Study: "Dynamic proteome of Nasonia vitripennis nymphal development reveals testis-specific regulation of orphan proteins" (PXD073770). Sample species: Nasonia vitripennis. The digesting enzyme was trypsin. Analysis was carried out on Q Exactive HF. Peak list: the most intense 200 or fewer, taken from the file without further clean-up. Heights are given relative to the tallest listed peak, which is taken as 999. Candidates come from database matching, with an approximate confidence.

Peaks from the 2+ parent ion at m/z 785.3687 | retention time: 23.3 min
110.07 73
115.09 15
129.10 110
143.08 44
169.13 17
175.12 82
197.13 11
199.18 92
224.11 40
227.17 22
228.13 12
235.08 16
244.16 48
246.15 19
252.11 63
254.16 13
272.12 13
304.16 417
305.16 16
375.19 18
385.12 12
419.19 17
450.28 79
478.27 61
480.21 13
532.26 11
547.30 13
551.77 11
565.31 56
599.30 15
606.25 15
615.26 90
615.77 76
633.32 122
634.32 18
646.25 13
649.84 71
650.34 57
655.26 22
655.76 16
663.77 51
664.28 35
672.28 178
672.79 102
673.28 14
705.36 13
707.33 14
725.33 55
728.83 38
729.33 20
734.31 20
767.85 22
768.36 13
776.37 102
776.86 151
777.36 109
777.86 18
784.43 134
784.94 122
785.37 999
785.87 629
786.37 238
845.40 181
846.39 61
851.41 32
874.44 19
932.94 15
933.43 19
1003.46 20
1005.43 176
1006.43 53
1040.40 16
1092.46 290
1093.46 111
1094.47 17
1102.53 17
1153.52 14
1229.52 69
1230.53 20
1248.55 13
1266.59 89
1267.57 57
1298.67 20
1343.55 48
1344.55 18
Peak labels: 175.12 y1, 304.16 y2, 419.19 y3, 532.26 y4, 633.32 y5, 845.40 y7, 1005.43 y8, 1092.46 y9, 1229.52 y10, 615.26 y10^2, 1343.55 y11, 672.28 y11^2, 728.83 y12^2, 227.17 b2, 478.27 b4, 565.31 b5, 725.33 b6, 1266.59 b11, 606.25 y10-18^2, 663.77 y11-17^2, 547.30 b5-18, 707.33 b6-18, 1248.55 b11-18, 199.18 a2, 450.28 a4, 776.37 parent-18^2, 776.86 parent-17^2, 785.37 parent^2, 224.11 internal-NH-28, 228.13 internal-IN, 252.11 internal-NH, 385.12 internal-HSC[Carbamidomethyl], 110.07 H immonium, 305.16 y2+i, 615.77 y10^2+i, 664.28 y11-17^2+i, 672.79 y11^2+i, 729.33 y12^2+i, 777.36 parent-17^2+i, 777.86 parent-17^2+2i, 785.87 parent^2+i, 786.37 parent^2+2i, 846.39 y7+i, 1006.43 y8+i, 1093.46 y9+i, 1094.47 y9+2i, 1230.53 y10+i, 1344.55 y11+i
Proposed sequence: IINHSC[Carbamidomethyl]PDTIDER (99%)
Modified residues: carbamidomethylation on C6; Chemical formula: C64H104N20O24S; Monoisotopic mass: 1568.7253 Da; Precursor error: -1.6 ppm; Bonds covered: 11 of 12; Organism: Nasonia vitripennis; Observed mass: 1568.723 Da; Order not shown by the fragments: P7-D8